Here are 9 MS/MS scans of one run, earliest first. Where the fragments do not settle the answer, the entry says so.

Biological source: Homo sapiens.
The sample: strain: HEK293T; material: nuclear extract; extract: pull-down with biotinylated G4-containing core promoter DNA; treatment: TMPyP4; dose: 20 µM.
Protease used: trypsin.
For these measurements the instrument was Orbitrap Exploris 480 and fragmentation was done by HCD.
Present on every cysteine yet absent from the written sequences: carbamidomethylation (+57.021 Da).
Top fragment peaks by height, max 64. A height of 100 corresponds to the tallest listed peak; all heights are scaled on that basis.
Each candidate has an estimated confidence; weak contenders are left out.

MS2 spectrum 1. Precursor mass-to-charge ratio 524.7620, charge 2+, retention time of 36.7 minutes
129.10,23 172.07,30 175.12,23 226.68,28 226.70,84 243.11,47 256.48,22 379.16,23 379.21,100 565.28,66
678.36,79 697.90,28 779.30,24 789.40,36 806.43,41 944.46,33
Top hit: NGAQIADGFR - 99%
Residues whose order the peaks leave open: N1-G2, A6-D7, G8-F9
Ions assigned: 175.12 is y1, 379.21 is y3, 565.28 is y5, 678.36 is y6, 806.43 is y7, 172.07 is b2, 243.11 is b3, 789.40 is y7-NH3

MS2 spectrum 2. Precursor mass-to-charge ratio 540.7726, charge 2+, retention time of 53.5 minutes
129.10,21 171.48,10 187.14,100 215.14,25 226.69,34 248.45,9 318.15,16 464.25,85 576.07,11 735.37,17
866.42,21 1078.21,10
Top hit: TLMGVDPGYK - 90%
Residues whose order the peaks leave open: T1-L2, G4-D6, P7-K10
Ions assigned: 464.25 is y4, 735.37 is y7, 866.42 is y8, 215.14 is b2, 129.10 is y1-H2O, 187.14 is a2, 318.15 is internal PGY

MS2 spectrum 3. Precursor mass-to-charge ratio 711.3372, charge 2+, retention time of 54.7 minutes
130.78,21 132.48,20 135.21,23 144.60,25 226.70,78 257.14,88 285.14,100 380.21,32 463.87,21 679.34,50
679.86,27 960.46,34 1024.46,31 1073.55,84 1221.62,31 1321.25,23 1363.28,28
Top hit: HFLDCGSIM[+15.9949]AVR - 60%; another sequence or form - 40%
Ions assigned: 1024.46 is y9, 285.14 is b2, 960.46 is y9-CH4SO, 380.21 is b3-H2O, 257.14 is a2, 679.34 is prec-CH4SO 2+

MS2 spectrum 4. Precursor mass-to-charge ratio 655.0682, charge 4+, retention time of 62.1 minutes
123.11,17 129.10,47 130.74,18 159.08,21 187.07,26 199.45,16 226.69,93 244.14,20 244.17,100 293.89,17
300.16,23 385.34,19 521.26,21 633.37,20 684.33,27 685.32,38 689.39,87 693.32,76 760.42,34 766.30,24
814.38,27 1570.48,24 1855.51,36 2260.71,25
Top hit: KSFSKEELM[+15.9949]SSDLEETAGSTSIPK - 60%; another sequence or form - 40%
Ions assigned: 244.17 is y2, 689.39 is y7, 760.42 is y8, 693.32 is b12 2+, 814.38 is b14 2+, 129.10 is y1-H2O

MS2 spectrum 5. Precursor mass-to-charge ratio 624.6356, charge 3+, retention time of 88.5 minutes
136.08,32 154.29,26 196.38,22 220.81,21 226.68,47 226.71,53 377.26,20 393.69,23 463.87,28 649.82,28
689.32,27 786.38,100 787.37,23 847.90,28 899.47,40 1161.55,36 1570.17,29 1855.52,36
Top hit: IDVM[+15.9949]VHFDLPQQEER - 90%
Residues whose order the peaks leave open: I1-V5, F7-D8, Q11-R15
Ions assigned: 689.32 is y5, 786.38 is y6, 393.69 is y6 2+, 899.47 is y7, 1161.55 is y9, 649.82 is y10 2+

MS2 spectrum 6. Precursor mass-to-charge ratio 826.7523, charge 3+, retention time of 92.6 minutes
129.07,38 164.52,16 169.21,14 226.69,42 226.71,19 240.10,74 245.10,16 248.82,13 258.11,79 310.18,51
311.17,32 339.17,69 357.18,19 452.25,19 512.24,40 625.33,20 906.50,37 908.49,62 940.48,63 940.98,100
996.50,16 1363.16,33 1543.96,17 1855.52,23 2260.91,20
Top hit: EQVLEPM[+15.9949]LNGTDKTPALISDYK - 90%
Residues whose order the peaks leave open: E1-Q2, L4-E5, P6-T14, P15-L17, S19-D20, Y21-K22
Ions assigned: 310.18 is y2, 512.24 is y4, 625.33 is y5, 906.50 is y8, 940.48 is y17 2+, 258.11 is b2, 357.18 is b3, 908.49 is y17-CH4SO 2+, 240.10 is b2-H2O, 339.17 is b3-H2O, 452.25 is b4-H2O, 245.10 is internal PM[+15.9949], 940.98 is y17 2+ isotope

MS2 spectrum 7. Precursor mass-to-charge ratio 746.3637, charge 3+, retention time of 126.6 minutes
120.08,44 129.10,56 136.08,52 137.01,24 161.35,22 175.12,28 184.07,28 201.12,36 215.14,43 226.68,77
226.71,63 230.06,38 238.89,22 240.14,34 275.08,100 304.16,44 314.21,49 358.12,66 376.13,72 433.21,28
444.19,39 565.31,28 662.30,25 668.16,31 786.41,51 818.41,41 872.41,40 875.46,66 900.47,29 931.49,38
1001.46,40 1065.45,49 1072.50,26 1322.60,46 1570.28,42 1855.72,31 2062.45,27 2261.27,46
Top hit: CNTLISLIEKENM[+15.9949]EIEER - 90%
Residues whose order the peaks leave open: C1-N2, S6-I8, E9-I15
Ions assigned: 175.12 is y1, 304.16 is y2, 433.21 is y3, 1322.60 is y10, 818.41 is y13 2+, 931.49 is y15 2+, 275.08 is b2, 376.13 is b3, 1001.46 is y8-CH4SO, 358.12 is b3-H2O, 314.21 is internal LIS

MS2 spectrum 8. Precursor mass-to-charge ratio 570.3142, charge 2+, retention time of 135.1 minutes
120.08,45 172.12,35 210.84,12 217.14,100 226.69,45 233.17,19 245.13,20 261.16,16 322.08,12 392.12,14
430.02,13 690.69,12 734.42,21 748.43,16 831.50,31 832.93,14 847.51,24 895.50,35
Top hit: MIFLM[+15.9949]DLLK - 90%
Residues whose order the peaks leave open: M1-I2, L4-K9
Ions assigned: 748.43 is y6, 895.50 is y7, 245.13 is b2, 217.14 is a2, 120.08 is imm F

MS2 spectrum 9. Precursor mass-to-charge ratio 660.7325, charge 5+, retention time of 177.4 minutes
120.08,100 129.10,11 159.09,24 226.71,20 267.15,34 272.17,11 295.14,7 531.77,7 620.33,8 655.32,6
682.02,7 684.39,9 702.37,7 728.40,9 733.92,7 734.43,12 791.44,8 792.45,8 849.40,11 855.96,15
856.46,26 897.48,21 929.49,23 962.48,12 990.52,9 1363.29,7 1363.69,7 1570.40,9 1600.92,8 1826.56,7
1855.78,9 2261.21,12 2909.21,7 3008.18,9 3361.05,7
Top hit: FFSMVRDLM[+15.9949]LWM[+15.9949]EDVIRQIEAQEKPR - 45%; FFSM[+15.9949]VRDLMLWM[+15.9949]EDVIRQIEAQEKPR - 40%; another sequence or form - 15%
Ions assigned (first sequence): 272.17 is y2, 728.40 is y6, 684.39 is y11 2+, 733.92 is y12 2+, 791.44 is y13 2+, 855.96 is y14 2+, 929.49 is y15 2+, 682.02 is y16 3+, 295.14 is b2, 897.48 is y15-CH4SO 2+, 267.15 is a2, 120.08 is imm F, 159.09 is imm W, 734.43 is y12 2+ isotope, 856.46 is y14 2+ isotope